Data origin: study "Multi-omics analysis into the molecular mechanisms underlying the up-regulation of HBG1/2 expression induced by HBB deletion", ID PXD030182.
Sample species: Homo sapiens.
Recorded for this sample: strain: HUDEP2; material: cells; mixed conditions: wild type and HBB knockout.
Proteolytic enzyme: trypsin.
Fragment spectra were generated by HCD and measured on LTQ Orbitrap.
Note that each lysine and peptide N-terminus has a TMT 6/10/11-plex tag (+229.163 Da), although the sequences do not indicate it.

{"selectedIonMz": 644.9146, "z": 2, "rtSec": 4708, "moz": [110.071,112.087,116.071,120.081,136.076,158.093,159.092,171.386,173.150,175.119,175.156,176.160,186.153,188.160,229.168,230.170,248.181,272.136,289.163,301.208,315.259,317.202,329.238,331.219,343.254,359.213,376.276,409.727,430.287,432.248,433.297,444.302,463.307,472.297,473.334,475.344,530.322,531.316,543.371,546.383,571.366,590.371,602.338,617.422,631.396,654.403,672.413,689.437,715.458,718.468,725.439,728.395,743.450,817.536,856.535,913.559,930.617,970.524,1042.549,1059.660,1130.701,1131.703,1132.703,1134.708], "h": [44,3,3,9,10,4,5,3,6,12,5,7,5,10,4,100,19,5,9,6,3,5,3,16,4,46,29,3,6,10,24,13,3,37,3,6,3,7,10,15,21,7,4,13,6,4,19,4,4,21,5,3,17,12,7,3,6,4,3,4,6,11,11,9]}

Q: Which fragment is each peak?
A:
y1: 376.276
y2: 433.297
y3: 546.383
y4: 617.422
y5: 718.468
y6: 817.536
y7: 930.617
b1: 359.213
b2: 472.297
b3: 571.366
b4: 672.413
b5: 743.450
b6: 856.535
b7: 913.559
b4-H2O: 654.403
b5-H2O: 725.439
a1: 331.219
a2: 444.302
a3: 543.371
a5: 715.458
intact tag: 230.170

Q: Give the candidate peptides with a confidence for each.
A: EIVTALGK
How sure: firm, 99%

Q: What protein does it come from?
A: tRNA (cytosine(72)-C(5))-methyltransferase NSUN6 (NSUN6, Q8TEA1), residues 25 to 32.

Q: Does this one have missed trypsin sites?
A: Zero missed sites.

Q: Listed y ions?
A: y1, y2, y3, y4, y5, y6 and y7.

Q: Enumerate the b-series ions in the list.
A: b1, b2, b3, b4, b5, b6 and b7.